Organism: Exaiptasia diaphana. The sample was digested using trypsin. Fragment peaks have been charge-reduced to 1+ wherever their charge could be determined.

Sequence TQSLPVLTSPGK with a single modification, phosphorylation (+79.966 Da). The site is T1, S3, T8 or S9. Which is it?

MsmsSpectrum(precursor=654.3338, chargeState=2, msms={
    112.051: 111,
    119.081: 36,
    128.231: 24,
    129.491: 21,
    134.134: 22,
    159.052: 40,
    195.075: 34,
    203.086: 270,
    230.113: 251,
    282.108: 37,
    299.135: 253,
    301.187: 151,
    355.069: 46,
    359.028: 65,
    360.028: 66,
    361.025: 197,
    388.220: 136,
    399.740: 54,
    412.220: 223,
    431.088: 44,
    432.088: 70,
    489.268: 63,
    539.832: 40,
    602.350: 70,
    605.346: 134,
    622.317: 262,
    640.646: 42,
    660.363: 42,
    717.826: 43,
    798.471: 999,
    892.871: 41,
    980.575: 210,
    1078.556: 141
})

S3 carries the modification: TQS(ph)LPVLTSPGK. What is seen for b2 at 230.113 and y10 at 1078.556 fits S3 and does not fit T1. For y5 at 489.268, y6 at 602.350 and y8 at 798.471, S3 gives a match and placement on T8 gives none. A fit to y4 at 388.220, y6 at 602.350 and y8 at 798.471 is obtained with S3 and not with S9.

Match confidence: very high
Peak identities:
230.113  b2
299.135  b3-H3PO4
301.187  y3
388.220  y4
399.740  y8^2
412.220  b4-H3PO4
489.268  y5
602.350  y6
605.346  precursor-H3PO4^2
798.471  y8
980.575  y10-H3PO4
1078.556  y10